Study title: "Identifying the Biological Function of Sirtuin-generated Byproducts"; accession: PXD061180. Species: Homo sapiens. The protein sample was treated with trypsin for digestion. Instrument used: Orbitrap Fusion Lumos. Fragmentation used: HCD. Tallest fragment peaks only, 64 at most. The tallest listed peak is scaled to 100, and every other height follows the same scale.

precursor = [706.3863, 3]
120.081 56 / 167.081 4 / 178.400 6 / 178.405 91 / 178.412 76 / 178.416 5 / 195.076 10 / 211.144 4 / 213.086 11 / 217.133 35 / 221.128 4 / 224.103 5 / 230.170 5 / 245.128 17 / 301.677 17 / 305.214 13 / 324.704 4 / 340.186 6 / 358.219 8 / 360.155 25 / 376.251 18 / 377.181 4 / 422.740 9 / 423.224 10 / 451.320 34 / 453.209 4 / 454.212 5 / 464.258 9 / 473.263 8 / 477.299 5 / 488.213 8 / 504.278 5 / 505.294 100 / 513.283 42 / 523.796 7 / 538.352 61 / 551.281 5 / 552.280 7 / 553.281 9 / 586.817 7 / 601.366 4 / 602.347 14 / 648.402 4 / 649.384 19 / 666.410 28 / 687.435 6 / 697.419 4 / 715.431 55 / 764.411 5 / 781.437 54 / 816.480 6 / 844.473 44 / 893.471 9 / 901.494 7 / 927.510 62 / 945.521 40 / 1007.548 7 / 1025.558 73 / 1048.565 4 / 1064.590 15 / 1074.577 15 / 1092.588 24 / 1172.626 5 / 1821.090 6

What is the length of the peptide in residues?
Number of residues: 13.

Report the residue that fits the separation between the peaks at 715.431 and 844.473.
The peaks are 129.042 apart, matching glutamate (E) with residue mass 129.043.

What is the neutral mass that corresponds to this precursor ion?
It comes to 2116.137 Da, via (m/z − 1.00728) × 3.

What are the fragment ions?
451.320 y1 +K[TMTpro] | 538.352 y2 +S | 666.410 y3 +Q | 781.437 y4 +D | 1025.558 y6 +PF | 513.283 y6 2+ | 1172.626 y7 +F | 586.817 y7 2+ | 376.251 b1 +[TMTpro]-A | 505.294 b2 +E | 602.347 b3 +P | 715.431 b4 +L | 844.473 b5 +E | 945.521 b6 +T | 1092.588 b7 +F | 648.402 y3-H2O | 649.384 y3-NH3 | 324.704 y3-H2O 2+ | 764.411 y4-NH3 | 1007.548 y6-H2O | 504.278 y6-H2O 2+ | 697.419 b4-H2O | 927.510 b6-H2O | 1074.577 b7-H2O | 477.299 a2 | 687.435 a4 | 816.480 a5 | 1064.590 a7 | 211.144 int(PL) | 217.133 int(FP-CO) | 245.128 int(FP) | 340.186 int(EPL) | 360.155 int(PFD) | 488.213 int(PFDQ) | 120.081 immonium F | 305.214 cleaved tag

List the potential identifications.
{"[TMTpro]-AEPLETFPFDQSK[TMTpro]": "almost certain"}

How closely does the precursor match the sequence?
The computed m/z is 706.3852; the error is therefore +1.6 ppm.

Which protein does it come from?
Sulfide:quinone oxidoreductase, mitochondrial (SQOR, Q9Y6N5), residues 397 to 409.

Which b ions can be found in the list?
b1, b2, b3, b4, b5, b6 and b7.

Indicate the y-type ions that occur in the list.
y1, y2, y3, y4, y6 and y7.